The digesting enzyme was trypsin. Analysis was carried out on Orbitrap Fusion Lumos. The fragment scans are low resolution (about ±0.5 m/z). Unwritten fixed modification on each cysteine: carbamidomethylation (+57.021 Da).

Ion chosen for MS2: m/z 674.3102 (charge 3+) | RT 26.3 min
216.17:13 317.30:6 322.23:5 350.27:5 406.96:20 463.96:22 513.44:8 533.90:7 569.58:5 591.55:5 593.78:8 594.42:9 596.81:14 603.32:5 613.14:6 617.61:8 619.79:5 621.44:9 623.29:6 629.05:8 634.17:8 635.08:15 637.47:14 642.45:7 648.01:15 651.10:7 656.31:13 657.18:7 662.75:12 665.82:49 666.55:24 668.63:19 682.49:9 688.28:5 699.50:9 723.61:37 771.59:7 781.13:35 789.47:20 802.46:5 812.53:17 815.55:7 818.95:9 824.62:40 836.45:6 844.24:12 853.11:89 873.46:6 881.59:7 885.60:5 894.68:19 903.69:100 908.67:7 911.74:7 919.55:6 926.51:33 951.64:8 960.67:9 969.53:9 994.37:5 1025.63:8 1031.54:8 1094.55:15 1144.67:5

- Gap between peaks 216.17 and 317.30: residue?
  Gap 101.13: threonine (T), residue mass 101.05.

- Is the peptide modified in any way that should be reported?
  Modifications to report: none.

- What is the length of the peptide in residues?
  20 residues in total.

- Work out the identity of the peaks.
  y(6)+ = 699.50, y(6)++ = 350.27, y(7)+ +I = 812.53, y(7)++ = 406.96, y(11)++ = 593.78, y(12)++ +S = 637.47, y(13)++ +G = 665.82, y(14)++ +D = 723.61, y(15)++ +D = 781.13, y(16)++ +S = 824.62, y(17)++ +G = 853.11, y(18)++ +T = 903.69, y(19)++ +N = 960.67, b(2)+ +TN = 216.17, b(3)+ +T = 317.30, b(12)+ = 1094.55, y(6)-NH3+ = 682.49, y(9)-NH3+ = 1025.63, y(16)-H2O++ = 815.55, y(18)-H2O++ = 894.68, prec-H2O+++ = 668.63

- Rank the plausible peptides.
  1. TNTGSDDGSGSDDIPSIARR, very strong, 99%

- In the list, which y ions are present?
  y6, y7, y11, y12, y13, y14, y15, y16, y17, y18 and y19.

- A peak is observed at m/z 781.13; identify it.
  The ion y(15)++ accounts for m/z 781.13: the last 15 residues (DDGSGSDDIPSIARR), charge 2+.

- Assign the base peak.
  The signal at m/z 903.69 corresponds to y(18)++, namely the last 18 residues (TGSDDGSGSDDIPSIARR), charge 2+.

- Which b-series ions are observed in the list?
  b2, b3 and b12.